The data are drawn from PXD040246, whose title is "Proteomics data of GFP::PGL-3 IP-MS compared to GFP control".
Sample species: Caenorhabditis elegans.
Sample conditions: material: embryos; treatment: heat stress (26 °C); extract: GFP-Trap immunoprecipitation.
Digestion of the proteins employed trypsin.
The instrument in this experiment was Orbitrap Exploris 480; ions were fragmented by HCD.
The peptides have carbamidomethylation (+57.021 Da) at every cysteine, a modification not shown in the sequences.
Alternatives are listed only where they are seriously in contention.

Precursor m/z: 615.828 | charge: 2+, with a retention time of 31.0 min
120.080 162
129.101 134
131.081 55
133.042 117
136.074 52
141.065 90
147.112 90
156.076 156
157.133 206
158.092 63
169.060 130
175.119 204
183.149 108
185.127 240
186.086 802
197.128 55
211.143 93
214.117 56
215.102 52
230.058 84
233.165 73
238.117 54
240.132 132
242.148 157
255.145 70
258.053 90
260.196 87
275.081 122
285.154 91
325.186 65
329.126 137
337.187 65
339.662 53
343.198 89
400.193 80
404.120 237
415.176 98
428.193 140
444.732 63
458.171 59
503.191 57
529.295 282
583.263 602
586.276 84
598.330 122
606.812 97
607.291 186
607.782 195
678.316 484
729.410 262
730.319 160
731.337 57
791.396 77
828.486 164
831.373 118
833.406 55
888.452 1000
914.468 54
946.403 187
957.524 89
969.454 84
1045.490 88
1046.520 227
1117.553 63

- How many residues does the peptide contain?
  11 amino acid residues.

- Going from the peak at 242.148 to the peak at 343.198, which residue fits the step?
  The interval measures 101.050 and matches threonine (T), residue mass 101.048.

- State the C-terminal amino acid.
  Arginine (R).

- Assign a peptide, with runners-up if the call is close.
  LAGTPLPYQDR (99%)

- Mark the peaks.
  136.074 immonium Y
157.133 a2
158.092 y1-NH3
175.119 y1
185.127 b2
242.148 b3
325.186 b4-H2O
339.662 y5++
343.198 b4
400.193 y3-H2O
444.732 y7++
606.812 parent-H2O++
678.316 y5
791.396 y6
888.452 y7
1046.520 y9
1117.553 y10